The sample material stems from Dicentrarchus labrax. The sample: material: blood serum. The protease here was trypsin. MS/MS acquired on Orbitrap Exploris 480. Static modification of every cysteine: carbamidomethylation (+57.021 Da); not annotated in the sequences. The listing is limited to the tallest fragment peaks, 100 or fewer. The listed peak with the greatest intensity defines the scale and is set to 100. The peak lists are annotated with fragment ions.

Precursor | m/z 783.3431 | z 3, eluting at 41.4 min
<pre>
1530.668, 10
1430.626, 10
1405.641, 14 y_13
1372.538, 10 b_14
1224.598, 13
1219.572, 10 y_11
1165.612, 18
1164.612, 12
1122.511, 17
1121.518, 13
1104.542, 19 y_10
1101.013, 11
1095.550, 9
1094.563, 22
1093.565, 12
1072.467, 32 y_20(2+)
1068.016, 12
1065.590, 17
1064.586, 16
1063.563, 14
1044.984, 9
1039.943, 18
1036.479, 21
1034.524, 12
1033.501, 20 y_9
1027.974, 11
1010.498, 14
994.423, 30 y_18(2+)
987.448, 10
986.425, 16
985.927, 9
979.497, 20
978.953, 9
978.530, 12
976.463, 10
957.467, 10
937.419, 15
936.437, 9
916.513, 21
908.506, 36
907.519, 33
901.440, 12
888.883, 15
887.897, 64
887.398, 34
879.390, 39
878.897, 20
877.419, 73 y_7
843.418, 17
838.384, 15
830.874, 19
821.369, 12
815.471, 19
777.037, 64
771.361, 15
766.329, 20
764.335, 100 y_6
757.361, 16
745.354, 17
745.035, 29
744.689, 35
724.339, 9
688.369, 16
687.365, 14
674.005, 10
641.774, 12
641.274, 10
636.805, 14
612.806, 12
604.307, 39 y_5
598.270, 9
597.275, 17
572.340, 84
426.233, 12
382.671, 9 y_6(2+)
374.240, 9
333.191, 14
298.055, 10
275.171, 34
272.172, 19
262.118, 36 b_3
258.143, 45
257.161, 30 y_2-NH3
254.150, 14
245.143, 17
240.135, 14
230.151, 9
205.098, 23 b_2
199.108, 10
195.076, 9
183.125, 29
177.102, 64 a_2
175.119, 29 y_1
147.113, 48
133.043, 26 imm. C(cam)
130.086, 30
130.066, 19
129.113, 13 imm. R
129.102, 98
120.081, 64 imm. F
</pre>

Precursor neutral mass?
That works out to 2347.007 Da: (m/z − 1.00728) × 3.

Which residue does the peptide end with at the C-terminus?
Arginine, i.e. R.

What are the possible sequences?
GFGVNNCGHGEDAGVICSENVR [secure]
Looks chimeric with: NPDNRPSGPWCFTKDPTVQK/3 at m/z 782.04, with 147.113 = y_1 | 275.171 = y_2 | 374.240 = y_3 | 572.340 = y_5 | 597.275 = b_5 | 687.365 = y_6 | 838.384 = b_8 | 916.513 = y_8 | 1121.518 = b_10